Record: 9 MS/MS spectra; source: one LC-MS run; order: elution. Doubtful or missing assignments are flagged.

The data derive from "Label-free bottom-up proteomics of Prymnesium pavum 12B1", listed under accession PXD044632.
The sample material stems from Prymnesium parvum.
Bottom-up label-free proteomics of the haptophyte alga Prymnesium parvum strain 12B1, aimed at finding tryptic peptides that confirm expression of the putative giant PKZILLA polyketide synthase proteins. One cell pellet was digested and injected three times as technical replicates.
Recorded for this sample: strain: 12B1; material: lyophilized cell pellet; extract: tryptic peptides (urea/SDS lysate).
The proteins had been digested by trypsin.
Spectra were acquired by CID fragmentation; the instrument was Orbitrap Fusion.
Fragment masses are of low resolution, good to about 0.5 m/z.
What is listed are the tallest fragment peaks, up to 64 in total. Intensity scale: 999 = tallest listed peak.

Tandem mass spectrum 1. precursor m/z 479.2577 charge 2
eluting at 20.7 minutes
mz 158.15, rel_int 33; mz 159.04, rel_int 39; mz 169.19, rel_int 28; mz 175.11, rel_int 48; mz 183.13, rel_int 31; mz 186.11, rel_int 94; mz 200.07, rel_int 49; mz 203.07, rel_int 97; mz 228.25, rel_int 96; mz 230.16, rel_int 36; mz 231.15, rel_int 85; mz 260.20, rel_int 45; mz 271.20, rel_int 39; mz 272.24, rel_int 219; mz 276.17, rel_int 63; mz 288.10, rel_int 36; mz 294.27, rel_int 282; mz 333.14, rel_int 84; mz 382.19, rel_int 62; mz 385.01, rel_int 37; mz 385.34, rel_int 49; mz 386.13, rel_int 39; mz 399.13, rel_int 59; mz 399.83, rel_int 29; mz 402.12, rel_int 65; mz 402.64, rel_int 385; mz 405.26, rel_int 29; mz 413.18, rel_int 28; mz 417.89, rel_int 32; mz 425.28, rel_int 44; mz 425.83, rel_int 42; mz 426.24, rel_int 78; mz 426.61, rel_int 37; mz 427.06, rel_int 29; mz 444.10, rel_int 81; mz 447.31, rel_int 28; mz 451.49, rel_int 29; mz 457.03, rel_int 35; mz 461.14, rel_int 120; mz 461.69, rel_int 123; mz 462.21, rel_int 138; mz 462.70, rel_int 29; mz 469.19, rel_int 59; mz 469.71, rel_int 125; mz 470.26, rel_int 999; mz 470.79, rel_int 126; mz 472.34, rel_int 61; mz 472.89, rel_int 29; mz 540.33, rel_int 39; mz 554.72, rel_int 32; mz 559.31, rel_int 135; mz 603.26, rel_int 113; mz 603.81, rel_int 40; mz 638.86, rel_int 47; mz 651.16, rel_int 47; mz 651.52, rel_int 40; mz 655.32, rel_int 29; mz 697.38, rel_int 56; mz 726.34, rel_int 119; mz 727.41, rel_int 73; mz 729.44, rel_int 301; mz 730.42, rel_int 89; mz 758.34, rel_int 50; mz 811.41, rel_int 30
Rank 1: QAAQSSLPR (0.95)
Monoisotopic mass: 956.5039 Da
Mass error: -3.2 ppm
Intensity explained: 34%
Order not shown by the fragments: Q1-A2
Annotation: 470.26 parent-18^2 | 272.24 y2 | 559.31 y5 | 382.19 b4-17 | 472.34 y4 | 469.19 b5-17 | 399.13 b4 | 758.34 y7 | 200.07 b2 | 385.34 y3 | 175.11 y1 | 271.20 b3 | 158.15 y1-17 | 183.13 b2-17 | 811.41 y8-18

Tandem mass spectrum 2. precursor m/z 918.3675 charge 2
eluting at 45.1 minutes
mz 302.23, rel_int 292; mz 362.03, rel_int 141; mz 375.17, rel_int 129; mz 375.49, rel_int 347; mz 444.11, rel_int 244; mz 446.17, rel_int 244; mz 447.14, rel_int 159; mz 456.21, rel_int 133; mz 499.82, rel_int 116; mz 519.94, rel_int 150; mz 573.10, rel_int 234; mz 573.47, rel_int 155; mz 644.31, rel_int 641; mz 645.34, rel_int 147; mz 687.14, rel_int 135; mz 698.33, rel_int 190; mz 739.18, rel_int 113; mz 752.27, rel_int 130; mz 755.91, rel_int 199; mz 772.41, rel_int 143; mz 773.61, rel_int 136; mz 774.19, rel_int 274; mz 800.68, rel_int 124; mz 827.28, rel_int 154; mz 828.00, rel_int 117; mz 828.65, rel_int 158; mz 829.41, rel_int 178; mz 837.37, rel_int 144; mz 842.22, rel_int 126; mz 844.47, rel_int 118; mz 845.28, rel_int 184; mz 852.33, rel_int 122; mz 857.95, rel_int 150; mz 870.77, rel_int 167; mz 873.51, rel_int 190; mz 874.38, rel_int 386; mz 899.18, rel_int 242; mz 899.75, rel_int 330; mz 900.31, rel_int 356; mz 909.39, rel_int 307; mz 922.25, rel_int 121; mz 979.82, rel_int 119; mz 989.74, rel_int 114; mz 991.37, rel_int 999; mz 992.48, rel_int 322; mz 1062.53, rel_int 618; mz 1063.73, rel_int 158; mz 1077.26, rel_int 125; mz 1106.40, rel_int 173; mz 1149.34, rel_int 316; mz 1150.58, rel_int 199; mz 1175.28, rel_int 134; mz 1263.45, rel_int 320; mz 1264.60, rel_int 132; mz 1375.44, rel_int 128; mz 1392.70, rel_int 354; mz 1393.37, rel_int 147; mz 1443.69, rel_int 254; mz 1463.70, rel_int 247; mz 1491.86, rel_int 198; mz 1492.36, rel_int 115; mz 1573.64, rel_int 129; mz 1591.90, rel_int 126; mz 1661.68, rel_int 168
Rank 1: not identified

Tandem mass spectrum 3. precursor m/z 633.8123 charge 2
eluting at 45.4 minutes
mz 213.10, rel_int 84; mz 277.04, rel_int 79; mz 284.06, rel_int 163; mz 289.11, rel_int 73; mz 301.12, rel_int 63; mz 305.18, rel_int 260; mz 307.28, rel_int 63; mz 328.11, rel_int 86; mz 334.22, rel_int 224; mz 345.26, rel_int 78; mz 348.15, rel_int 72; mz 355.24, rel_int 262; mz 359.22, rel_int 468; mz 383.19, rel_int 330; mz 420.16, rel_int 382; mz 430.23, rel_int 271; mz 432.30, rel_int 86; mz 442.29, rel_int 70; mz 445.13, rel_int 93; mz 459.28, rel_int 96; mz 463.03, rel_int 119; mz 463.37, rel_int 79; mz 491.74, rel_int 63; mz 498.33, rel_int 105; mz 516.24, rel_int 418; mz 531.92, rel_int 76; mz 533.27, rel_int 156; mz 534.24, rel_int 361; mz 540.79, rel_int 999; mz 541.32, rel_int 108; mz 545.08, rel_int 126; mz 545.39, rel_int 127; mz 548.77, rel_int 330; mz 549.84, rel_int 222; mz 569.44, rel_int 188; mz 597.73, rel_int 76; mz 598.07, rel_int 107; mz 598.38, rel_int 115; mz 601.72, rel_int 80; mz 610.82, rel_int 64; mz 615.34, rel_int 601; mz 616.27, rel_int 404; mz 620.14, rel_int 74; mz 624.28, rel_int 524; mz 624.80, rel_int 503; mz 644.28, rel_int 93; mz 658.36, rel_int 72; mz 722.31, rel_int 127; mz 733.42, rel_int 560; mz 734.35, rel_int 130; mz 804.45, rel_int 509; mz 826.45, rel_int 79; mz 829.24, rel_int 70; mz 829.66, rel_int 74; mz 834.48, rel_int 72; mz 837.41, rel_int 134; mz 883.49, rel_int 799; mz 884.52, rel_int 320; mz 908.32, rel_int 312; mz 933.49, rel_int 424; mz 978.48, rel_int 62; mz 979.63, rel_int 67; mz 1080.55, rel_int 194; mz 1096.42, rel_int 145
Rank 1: none found

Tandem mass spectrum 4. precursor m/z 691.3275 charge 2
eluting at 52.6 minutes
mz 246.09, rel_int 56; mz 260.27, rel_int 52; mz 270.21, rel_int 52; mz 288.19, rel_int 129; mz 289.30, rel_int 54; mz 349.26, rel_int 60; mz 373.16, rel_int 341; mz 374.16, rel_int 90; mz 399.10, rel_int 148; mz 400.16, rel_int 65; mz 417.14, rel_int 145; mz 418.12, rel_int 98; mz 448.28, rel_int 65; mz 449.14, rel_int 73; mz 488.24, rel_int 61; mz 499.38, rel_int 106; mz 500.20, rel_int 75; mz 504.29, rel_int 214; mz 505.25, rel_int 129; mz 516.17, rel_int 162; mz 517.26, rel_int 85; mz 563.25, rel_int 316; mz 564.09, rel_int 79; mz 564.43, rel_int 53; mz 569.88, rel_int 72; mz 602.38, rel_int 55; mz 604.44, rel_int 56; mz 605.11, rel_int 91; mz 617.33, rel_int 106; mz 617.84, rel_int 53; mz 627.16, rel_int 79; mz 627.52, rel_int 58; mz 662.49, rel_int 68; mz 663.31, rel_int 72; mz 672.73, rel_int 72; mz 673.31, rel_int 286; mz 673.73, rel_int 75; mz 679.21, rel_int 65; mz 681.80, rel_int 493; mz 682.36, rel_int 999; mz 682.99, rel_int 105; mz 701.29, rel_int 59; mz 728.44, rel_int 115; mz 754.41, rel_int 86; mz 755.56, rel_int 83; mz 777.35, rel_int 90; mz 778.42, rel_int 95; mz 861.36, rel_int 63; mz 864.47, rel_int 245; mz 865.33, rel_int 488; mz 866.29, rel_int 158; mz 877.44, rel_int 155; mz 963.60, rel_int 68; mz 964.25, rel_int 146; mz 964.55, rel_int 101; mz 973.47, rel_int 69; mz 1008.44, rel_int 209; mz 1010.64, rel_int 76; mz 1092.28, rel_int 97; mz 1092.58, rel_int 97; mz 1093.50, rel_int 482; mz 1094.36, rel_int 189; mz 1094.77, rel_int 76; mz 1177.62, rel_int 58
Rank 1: unassigned

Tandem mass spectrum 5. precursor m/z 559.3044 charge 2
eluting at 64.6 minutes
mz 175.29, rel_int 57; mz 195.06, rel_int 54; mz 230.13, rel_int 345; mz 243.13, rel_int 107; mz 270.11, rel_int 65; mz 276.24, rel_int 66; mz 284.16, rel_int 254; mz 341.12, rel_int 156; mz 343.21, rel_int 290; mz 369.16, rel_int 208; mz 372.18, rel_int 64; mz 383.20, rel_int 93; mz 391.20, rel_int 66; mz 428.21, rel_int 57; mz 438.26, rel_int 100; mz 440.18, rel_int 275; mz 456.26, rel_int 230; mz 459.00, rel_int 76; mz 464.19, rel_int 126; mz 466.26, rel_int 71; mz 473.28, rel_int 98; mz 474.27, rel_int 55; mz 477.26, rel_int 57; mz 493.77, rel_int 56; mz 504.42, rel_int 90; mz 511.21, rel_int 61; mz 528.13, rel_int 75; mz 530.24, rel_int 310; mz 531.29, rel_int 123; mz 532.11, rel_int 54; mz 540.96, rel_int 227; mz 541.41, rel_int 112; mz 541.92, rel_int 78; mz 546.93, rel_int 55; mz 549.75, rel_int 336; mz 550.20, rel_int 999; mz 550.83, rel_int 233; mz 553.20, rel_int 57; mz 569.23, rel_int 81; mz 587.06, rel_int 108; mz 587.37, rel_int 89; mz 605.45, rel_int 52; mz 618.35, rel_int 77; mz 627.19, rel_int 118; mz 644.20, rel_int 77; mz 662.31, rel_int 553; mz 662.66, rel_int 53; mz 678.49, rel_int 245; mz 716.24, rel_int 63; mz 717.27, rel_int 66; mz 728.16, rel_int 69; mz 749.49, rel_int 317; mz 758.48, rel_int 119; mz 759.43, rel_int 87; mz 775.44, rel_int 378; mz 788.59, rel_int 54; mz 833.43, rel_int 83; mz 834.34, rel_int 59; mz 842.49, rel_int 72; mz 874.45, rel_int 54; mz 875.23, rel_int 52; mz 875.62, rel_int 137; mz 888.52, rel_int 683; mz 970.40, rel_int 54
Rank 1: TQLLGTLDEK (0.98)
Monoisotopic mass: 1116.6027 Da
Mass error: -7.5 ppm
Intensity explained: 43%
Order not shown by the fragments: T1-Q2, E9-K10
Annotation: 550.20 parent-18^2 | 888.52 y8 | 662.31 y6 | 775.44 y7 | 230.13 b2 | 343.21 b3 | 456.26 b4 | 758.48 y7-17 | 438.26 b4-18 | 504.42 y4 | 587.37 y5-18 | 842.49 b8 | 391.20 y3 | 276.24 y2 | 428.21 a4 | 605.45 y5

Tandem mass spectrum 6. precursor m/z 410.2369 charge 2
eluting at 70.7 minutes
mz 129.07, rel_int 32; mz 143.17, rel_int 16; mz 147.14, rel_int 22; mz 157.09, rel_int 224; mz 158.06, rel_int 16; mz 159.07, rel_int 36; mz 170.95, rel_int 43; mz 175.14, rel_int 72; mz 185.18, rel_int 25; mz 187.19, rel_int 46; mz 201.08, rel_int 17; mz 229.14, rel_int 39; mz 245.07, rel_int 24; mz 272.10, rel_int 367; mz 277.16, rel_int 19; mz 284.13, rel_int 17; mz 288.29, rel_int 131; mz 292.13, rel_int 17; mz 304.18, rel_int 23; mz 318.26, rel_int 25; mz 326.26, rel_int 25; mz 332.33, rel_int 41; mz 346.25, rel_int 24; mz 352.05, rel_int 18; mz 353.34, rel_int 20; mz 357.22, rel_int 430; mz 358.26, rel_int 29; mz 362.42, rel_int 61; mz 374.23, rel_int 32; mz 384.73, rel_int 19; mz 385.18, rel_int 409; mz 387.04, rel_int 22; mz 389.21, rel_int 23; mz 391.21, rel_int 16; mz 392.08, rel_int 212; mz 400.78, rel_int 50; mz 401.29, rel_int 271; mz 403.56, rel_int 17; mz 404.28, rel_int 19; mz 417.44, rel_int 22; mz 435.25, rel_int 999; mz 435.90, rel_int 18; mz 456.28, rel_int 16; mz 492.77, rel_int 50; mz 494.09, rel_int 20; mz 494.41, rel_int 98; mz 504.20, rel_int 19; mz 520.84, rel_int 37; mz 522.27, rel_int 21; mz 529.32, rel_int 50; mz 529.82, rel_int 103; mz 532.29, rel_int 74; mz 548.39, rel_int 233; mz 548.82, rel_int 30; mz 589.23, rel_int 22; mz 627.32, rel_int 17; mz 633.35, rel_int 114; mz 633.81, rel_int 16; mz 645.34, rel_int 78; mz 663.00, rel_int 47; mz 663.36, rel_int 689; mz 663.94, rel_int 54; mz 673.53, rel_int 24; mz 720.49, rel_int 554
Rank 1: VGDIFLR (0.95)
Monoisotopic mass: 818.4650 Da
Mass error: -7.1 ppm
Intensity explained: 64%
Order not shown by the fragments: none
Annotation: 435.25 y3 | 663.36 y5 | 720.49 y6 | 385.18 b4 | 272.10 b3 | 401.29 parent-18^2 | 548.39 y4 | 157.09 b2 | 288.29 y2 | 532.29 b5 | 175.14 y1 | 129.07 a2

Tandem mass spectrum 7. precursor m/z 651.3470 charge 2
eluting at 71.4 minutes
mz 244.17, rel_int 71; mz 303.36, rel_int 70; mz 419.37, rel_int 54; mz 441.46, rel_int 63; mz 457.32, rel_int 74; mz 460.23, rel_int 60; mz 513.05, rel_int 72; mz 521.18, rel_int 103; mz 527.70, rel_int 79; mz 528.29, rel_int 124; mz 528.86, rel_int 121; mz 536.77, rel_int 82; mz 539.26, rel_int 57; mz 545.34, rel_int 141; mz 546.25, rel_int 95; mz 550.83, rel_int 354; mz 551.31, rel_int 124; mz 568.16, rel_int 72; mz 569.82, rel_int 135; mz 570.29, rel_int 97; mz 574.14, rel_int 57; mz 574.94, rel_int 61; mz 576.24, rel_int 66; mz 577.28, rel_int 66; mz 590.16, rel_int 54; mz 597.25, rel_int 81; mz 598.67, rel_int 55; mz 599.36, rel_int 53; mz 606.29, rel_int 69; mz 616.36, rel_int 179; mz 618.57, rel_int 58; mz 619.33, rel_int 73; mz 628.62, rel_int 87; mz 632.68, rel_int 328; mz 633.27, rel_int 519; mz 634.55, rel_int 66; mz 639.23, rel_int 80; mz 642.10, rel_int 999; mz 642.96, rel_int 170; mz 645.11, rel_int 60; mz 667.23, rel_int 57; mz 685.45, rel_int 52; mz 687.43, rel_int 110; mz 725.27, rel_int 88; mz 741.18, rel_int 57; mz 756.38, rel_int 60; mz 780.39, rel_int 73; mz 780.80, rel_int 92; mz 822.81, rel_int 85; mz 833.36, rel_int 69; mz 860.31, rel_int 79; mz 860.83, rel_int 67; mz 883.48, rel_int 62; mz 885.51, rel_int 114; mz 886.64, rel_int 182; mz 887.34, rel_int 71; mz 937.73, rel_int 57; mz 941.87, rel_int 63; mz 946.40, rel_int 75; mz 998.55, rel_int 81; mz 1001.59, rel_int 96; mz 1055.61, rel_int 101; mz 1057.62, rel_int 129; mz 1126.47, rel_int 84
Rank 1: unassigned

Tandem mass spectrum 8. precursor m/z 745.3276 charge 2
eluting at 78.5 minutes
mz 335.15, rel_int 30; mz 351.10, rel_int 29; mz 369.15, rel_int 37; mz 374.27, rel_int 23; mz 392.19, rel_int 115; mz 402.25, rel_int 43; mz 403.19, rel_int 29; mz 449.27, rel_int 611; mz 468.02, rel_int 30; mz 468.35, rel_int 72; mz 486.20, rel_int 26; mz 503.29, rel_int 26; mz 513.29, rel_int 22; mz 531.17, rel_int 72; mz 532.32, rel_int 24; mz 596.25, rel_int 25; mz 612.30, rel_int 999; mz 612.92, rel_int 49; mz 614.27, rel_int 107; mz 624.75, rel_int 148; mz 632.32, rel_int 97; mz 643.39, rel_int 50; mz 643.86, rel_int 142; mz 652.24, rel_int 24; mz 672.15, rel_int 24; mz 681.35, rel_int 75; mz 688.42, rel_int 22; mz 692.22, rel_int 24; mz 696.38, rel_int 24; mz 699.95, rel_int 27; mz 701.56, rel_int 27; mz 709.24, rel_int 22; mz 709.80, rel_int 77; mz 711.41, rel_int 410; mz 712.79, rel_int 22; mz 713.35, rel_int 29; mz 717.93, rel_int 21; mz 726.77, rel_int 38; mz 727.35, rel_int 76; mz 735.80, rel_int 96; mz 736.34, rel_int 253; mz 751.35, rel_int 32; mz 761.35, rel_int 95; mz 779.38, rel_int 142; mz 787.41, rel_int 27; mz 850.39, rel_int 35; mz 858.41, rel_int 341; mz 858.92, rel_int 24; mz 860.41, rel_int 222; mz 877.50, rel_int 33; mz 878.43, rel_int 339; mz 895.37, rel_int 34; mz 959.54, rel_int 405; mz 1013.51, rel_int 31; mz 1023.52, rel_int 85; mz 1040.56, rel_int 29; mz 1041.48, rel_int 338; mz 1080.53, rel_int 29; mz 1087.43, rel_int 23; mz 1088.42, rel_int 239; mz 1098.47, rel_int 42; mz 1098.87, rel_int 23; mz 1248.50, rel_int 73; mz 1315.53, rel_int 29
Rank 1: not identified

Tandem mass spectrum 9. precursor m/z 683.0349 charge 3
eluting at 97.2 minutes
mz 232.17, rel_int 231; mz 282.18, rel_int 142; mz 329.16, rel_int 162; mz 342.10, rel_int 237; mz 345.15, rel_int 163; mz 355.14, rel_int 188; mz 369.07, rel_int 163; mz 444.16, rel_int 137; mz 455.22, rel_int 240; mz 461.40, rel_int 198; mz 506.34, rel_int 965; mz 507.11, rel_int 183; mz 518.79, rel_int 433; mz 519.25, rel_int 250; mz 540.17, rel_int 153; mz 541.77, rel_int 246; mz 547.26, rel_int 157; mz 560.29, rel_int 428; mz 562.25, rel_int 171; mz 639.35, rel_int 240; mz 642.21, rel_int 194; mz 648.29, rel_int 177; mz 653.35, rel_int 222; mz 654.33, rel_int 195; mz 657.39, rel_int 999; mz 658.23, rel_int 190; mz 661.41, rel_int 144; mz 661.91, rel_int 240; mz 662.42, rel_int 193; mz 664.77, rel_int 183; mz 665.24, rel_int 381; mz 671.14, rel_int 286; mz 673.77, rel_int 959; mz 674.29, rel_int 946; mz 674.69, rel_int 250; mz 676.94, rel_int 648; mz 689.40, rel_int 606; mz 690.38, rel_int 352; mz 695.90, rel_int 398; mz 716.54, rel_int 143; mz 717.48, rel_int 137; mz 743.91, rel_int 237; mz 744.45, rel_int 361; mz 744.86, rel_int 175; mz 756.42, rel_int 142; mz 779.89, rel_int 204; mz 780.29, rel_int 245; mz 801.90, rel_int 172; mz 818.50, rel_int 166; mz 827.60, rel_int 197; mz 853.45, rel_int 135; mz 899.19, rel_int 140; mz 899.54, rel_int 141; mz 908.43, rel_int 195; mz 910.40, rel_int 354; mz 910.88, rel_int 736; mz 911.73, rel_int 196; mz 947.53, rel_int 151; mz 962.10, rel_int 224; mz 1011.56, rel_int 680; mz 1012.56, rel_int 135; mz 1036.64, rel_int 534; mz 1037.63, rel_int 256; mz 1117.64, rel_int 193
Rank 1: EHVFELPLAPSGLPAAAATR (0.90)
Monoisotopic mass: 2046.0898 Da
Mass error: -3.4 ppm
Intensity explained: 36%
Order not shown by the fragments: E1-E5, L6-L8, P10-S11, G12-L13, A16-R20
Annotation: 657.39 y7 | 506.34 y11^2 | 1011.56 y11 | 1036.64 b9 | 518.79 b9^2 | 560.29 y6 | 695.90 b13^2 | 744.45 b14^2 | 1037.63 b9 iso1 | 541.77 y12^2 | 780.29 b15^2 | 639.35 b12^2 or y7-18 | 827.60 y9 | 642.21 b5 | 658.23 y7 iso1 | 329.16 y3-18 or y7^2 | 947.53 b8-18 | 1012.56 y11 iso1